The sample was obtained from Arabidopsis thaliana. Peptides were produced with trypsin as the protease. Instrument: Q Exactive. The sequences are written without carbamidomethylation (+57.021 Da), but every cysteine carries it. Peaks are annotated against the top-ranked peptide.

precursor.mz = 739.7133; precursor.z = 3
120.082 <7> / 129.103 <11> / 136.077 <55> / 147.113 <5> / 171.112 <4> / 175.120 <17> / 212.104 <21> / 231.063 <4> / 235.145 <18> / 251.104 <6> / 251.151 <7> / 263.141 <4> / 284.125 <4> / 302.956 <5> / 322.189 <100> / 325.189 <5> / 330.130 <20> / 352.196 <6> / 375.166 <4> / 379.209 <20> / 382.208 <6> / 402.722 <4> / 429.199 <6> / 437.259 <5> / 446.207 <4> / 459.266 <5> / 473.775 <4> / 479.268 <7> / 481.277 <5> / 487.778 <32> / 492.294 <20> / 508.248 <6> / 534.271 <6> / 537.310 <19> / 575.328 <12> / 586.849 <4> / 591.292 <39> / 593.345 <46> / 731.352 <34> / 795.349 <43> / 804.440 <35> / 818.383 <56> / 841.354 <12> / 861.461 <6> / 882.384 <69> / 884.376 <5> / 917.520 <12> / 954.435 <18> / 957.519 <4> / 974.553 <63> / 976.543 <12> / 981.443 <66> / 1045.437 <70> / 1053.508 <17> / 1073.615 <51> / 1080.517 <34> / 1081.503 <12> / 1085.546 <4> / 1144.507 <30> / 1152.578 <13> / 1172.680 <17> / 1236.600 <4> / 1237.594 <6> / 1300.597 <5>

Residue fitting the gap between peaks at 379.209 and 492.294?
That is a gap of 113.085, so it matches leucine or isoleucine (L/I) (residue mass 113.084).

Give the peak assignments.
imm(F) 120.082 | imm(Y) 136.077 | internal IG 171.112 | y(1) 175.120 | internal PN 212.104 | internal VY-CO 235.145 | internal YS 251.104 | internal HL 251.151 | internal VY 263.141 | y(2) 322.189 | internal PNI 325.189 | b(3) 379.209 | internal PNIG 382.208 | b(7)++ 402.722 | b(8)++ 459.266 | b(9)-NH3++ 479.268 | internal PNIGV 481.277 | b(9)++ 487.778 | b(4) 492.294 | y(4) 534.271 | b(10)++ 537.310 | b(5)-H2O 575.328 | b(11)++ 586.849 | y(5) 591.292 | b(5) 593.345 | y(7)-CH4SO 731.352 | y(7) 795.349 | b(7) 804.440 | y(8)-CH4SO 818.383 | y(8) 882.384 | b(8) 917.520 | b(9)-NH3 957.519 | b(9) 974.553 | y(9)-CH4SO 981.443 | y(9) 1045.437 | b(10) 1073.615 | y(10)-CH4SO 1080.517 | y(10) 1144.507 | b(11) 1172.680 | y(12)-CH4SO 1236.600 | y(12)-CH4SO M+1 1237.594 | y(12) 1300.597

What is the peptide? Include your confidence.
IQHLTPNIGVVYSGM[+15.9949]GPDFR (99%)

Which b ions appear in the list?
b3, b4, b5, b7, b8, b9, b10 and b11.

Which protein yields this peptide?
Proteasome subunit alpha type-2-A (PAB1, O23708), residues 65 to 84.